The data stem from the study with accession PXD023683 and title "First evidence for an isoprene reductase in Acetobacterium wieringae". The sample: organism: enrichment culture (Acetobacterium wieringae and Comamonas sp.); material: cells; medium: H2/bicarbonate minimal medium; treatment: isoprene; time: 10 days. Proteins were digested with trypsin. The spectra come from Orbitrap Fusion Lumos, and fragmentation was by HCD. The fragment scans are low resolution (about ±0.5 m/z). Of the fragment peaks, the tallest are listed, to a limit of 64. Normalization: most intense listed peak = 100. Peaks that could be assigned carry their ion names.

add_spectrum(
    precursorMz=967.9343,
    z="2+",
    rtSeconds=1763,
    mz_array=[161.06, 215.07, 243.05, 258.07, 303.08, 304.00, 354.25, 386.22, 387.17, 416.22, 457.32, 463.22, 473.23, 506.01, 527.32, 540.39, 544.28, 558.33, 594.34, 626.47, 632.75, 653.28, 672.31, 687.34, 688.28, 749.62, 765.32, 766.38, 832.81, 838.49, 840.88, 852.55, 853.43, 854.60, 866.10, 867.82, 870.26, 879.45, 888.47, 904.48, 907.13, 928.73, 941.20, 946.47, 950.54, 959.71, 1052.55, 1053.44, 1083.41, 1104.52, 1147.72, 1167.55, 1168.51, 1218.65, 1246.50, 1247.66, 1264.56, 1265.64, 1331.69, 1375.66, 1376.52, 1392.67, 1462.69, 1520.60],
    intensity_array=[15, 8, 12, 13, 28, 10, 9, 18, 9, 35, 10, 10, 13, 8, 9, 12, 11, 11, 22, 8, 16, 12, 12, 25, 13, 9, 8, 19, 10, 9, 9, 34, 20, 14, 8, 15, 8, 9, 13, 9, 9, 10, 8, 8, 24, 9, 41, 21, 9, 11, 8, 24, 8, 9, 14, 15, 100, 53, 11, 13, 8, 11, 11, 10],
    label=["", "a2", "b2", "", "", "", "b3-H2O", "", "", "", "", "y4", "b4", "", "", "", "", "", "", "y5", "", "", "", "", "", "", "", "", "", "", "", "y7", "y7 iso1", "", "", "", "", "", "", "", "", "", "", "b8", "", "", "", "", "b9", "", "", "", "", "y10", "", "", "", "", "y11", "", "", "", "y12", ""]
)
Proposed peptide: LEETMIDNHPEYNMAK - 0.90
Precursor mass error: -0.5 ppm
Share of listed intensity explained: 17%
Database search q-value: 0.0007
Observed mass: 1933.854 Da
Residues the ladder does not order: L1-E2, E3-T4, D7-N8, P10-E11, N13-K16